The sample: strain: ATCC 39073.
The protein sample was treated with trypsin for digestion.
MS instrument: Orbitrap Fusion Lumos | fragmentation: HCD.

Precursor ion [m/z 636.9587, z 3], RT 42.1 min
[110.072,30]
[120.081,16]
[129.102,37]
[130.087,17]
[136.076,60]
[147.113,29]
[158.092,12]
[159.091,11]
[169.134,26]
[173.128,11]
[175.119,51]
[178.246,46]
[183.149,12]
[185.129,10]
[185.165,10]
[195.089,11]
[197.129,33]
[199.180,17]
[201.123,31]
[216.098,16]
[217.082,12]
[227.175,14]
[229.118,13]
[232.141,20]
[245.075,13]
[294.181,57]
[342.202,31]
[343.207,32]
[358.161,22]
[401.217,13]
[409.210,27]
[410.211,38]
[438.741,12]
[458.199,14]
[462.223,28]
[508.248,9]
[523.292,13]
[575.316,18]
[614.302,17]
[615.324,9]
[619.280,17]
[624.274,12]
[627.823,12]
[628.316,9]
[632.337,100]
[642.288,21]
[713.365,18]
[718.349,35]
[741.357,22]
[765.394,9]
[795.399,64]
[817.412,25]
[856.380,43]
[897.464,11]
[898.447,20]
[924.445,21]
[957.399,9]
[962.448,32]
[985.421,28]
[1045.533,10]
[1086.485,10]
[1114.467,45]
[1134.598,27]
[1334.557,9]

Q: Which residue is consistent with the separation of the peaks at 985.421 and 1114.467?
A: The spacing of 129.046 matches glutamate (E), whose residue mass is 129.043.

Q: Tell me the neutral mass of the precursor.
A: The value is 1907.854 Da, the product of (m/z − 1.00728) and 3.

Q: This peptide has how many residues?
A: Number of residues: 17.

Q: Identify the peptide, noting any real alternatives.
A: GRDEPSVDEEYGLTEGR, near certain

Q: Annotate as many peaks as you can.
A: 136.076 imm Y, 158.092 y1-NH3, 175.119 y1, 232.141 y2, 458.199 b4, 575.316 y5, 624.274 b6-H2O, 632.337 y6, 642.288 b6, 741.357 b7, 795.399 y7, 856.380 b8, 924.445 y8, 985.421 b9, 1114.467 b10, 1334.557 b12